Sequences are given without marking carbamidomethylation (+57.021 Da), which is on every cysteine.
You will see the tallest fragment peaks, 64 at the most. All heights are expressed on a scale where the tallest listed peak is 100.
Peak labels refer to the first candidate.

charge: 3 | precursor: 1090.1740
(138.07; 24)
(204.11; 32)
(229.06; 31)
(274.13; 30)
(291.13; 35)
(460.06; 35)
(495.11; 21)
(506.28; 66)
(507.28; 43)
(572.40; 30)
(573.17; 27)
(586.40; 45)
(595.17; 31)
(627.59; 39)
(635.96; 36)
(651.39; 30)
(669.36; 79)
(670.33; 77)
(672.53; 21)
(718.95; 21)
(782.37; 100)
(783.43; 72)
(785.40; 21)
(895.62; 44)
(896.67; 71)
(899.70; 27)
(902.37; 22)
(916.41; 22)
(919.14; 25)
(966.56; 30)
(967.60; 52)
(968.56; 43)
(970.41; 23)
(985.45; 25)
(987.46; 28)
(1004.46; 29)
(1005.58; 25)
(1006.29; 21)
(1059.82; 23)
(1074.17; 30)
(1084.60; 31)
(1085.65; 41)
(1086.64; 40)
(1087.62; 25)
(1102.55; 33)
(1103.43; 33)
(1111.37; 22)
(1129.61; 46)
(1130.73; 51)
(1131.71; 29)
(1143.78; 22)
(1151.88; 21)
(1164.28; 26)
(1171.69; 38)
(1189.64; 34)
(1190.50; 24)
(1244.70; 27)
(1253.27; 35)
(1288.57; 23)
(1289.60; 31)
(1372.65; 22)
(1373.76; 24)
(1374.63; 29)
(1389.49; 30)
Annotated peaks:
291.13,y3 +GSK
506.28,y5 +SQ
669.36,y6 +Y
782.37,y7 +L
895.62,y8 +L
966.56,y9 +A
1129.61,y10 +Y
1372.65,y12 +DQ
916.41,b8
1102.55,b10 +SV
1189.64,b11 +S
1288.57,b12 +V
1006.29,b18(2+)
1151.88,b20(2+) +QY
651.39,y6-H2O
985.45,b9-H2O
1190.50,b11+i
Likeliest peptide: SPHWGSTYSVSVVETDYDQYALLYSQGSK picked at isotope +1
Probability: 80%
Close rivals: SPHWGSTYSVSVVETDYDQ[Deamidated]YALLYSQGSK (confidence 5%)

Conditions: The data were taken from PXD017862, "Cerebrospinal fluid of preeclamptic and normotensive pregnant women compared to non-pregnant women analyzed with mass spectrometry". Sample origin: Homo sapiens. Recorded for this sample: material: cerebrospinal fluid. The digesting enzyme was trypsin. Acquired on Orbitrap Fusion Lumos with HCD. The fragment scans are low resolution (about ±0.5 m/z).